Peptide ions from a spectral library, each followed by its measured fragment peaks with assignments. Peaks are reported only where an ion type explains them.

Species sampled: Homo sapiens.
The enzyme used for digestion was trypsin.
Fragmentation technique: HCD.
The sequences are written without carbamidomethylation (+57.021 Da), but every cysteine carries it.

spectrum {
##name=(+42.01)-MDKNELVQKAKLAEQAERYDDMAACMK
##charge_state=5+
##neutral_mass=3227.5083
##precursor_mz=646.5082
# m/z,intensidad,asignación
228.134,19,int. VQ
244.128,30,int. DK
278.153,42,y2
438.182,37,y3
509.223,64,y4
580.255,57,y5
600.305,23,b10++
660.264,100,b5
695.288,18,y11++
711.287,33,y6
730.798,52,y12++
743.693,30,y19+++
756.333,23,b6-NH3
773.346,31,b6
794.831,40,y13++
826.321,20,y7
840.081,40,b21+++
859.342,29,y14++
894.871,40,y15++
951.411,52,y16++
1015.461,19,y17++
1015.959,26,y17++ isotope
1050.980,24,y18++
1051.486,43,y18++ isotope
}
Reliability: high